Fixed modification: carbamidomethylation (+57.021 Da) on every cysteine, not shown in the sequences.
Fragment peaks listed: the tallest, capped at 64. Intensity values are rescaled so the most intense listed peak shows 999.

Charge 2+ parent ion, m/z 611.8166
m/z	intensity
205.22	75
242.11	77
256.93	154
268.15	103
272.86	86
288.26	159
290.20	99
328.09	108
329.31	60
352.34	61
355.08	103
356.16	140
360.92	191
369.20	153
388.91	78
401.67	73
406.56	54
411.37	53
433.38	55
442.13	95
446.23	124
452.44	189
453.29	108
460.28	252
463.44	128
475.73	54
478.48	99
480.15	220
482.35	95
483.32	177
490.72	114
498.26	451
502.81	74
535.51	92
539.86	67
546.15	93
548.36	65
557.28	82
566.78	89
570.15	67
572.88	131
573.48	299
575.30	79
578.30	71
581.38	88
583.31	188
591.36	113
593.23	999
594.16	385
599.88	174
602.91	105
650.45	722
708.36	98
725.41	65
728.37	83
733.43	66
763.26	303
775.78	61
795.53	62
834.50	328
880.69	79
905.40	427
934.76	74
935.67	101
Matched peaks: 288.26 y2, 650.45 y5, 763.26 y6, 834.50 y7, 905.40 y8, 502.81 y9++, 460.28 b5, 573.48 b6, 733.43 b7, 935.67 b9, 290.20 a3, 602.91 precursor-H2O++
Match: FAVAAICSDLR, almost certain
Chemical formula: C53H87N15O16S
Monoisotopic mass: 1221.6176 Da
Mass error: +0.9 ppm
Backbone bonds with an ion: 7 of 10
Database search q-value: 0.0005
Measured neutral mass: 1221.619 Da
Order not shown by the fragments: F1-A2, S8-D9, L10-R11

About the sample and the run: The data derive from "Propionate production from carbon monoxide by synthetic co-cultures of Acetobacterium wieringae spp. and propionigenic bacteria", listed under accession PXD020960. Species in the dataset: Acetobacterium wieringae and Anaerotignum neopropionicum DSM 3847. Proteolysis was carried out with trypsin. Peptides were fragmented with CID and the spectra were recorded on LTQ Orbitrap. Fragments were measured at unit resolution, so match them within 0.5 m/z.